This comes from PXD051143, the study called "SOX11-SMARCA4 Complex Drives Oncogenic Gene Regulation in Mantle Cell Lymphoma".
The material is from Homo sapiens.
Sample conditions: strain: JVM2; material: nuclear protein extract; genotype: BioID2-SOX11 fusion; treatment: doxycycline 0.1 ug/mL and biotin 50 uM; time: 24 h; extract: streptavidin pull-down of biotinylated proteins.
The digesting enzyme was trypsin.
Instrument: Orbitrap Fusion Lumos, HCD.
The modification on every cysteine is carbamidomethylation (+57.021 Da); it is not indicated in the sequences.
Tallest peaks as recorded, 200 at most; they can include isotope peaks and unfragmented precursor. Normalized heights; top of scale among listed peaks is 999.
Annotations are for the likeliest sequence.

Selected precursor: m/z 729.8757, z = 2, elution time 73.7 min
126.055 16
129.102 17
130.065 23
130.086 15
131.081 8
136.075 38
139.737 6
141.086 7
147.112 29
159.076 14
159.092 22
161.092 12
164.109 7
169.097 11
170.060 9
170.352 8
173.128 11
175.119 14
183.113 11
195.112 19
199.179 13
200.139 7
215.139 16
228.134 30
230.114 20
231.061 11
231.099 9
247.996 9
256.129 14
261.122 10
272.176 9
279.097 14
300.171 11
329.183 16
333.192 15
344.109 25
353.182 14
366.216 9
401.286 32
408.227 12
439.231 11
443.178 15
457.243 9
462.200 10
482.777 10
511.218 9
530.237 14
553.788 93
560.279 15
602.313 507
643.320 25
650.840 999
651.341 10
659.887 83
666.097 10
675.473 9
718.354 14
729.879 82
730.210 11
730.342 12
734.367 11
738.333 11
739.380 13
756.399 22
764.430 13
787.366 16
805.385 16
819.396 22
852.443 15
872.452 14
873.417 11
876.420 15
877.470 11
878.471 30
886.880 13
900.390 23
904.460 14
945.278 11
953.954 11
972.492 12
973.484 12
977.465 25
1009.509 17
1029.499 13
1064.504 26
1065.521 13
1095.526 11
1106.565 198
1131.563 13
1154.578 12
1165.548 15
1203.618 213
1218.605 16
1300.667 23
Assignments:
131.08 a2
159.08 b2
169.10 int AP
175.12 y1
195.11 int PP
228.13 a3
256.13 b3
353.18 b4
401.29 y3
553.79 y9^2
602.31 y10^2
650.84 y11^2
651.34 y11^2 iso1
764.43 y6
878.47 y7
1009.51 y8
1106.57 y9
1203.62 y10
1300.67 y11
Best match: SAPPPMNFTDLLR
P(correct): 0.99
Runners-up: none close
PTMs: none | Calculated mass: 1457.7337 Da | Error: +2.2 ppm | Share of listed intensity explained: 65% | Bonds covered: 8 of 12 | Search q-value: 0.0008 | Protein's organism: Homo sapiens | Measured neutral mass: 1457.737 Da | Residues whose order the peaks leave open: S1-A2, F8-D10